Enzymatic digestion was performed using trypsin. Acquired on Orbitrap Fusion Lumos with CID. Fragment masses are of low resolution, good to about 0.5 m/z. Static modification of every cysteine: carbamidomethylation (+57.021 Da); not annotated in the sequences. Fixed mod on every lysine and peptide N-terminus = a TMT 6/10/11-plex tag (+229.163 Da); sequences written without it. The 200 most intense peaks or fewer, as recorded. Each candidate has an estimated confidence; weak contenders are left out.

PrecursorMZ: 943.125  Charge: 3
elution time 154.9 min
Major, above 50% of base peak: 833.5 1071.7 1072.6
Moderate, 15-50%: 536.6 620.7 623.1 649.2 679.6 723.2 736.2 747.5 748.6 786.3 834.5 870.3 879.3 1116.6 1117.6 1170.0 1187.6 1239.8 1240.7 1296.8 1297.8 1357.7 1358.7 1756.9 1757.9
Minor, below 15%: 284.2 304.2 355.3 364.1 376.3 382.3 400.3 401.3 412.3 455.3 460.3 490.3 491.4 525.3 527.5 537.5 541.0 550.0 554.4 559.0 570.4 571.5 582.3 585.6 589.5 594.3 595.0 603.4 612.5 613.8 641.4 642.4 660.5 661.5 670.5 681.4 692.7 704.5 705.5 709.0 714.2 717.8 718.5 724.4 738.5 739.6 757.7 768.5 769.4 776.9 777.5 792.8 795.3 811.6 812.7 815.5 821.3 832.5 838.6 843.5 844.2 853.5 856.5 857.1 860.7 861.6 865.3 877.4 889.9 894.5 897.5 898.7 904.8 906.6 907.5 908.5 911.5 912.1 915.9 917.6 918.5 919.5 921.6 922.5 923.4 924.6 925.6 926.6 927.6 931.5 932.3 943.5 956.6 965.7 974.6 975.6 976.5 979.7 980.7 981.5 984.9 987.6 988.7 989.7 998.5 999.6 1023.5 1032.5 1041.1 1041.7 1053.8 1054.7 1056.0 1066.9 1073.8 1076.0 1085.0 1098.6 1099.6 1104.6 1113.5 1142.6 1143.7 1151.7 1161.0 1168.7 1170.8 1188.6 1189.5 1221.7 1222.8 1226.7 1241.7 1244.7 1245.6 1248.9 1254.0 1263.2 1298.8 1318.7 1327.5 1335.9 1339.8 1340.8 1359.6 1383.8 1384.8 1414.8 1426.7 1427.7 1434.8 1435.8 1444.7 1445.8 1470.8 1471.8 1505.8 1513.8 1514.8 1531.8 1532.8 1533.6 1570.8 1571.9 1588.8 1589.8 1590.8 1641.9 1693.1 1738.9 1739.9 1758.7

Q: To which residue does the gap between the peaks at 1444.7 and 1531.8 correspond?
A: Observed difference: 87.1. Matching residue: serine (S). Residue mass: 87.0.

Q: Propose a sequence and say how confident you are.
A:
1) ETEDEPGEAGLSSGPAPGGLSGLWER - 0.99

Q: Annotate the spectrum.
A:
y2 304.2
y3 490.3
y3 iso1 491.4
y10(2+) 536.6
b3 589.5
b9(2+) 594.3
y4 603.4
y12(2+) 620.7
b10(2+) 623.1
y13(2+) 649.2
y5 660.5
y5 iso1 661.5
b11(2+) 679.6
y14(2+) 692.7
b4 704.5
b4 iso1 705.5
b12(2+) 723.2
y15(2+) 736.2
y6 747.5
b13-18(2+) 757.7
b14-18(2+) 786.3
b5-18 815.5
y17(2+) 821.3
b5 833.5
b5 iso1 834.5
b16-18(2+) 870.3
b16(2+) 879.3
y8 917.6
b17(2+) 927.6
y9 974.6
b7 987.6
b7 iso1 988.7
y21(2+) 998.5
b20(2+) 1041.1
y10 1071.7
y10 iso1 1072.6
b8-18 1098.6
b8-18 iso1 1099.6
b8 1116.6
b8 iso1 1117.6
y11 1142.6
y11 iso1 1143.7
b23(2+) 1170.0
b9 1187.6
b9 iso1 1188.6
y12 1239.8
y12 iso1 1240.7
b10 1244.7
b10 iso1 1245.6
y13 1296.8
b11 1357.7
b11 iso1 1358.7
y14 1383.8
b12 1444.7
b12 iso1 1445.8
y15 1470.8
b13-18 1513.8
b13-18 iso1 1514.8
b13 1531.8
b13 iso1 1532.8
b14 1588.8
b14 iso1 1589.8
b16 1756.9
b16 iso1 1757.9

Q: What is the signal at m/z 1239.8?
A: m/z 1239.8 is y12: the last 12 residues (PAPGGLSGLWER), charge 1+.

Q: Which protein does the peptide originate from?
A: Zinc finger HIT domain-containing protein 2 (ZNHIT2, Q9UHR6), residues 76 to 101.

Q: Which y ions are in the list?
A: y2, y3, y4, y5, y6, y8, y9, y10, y11, y12, y13, y14, y15, y17 and y21.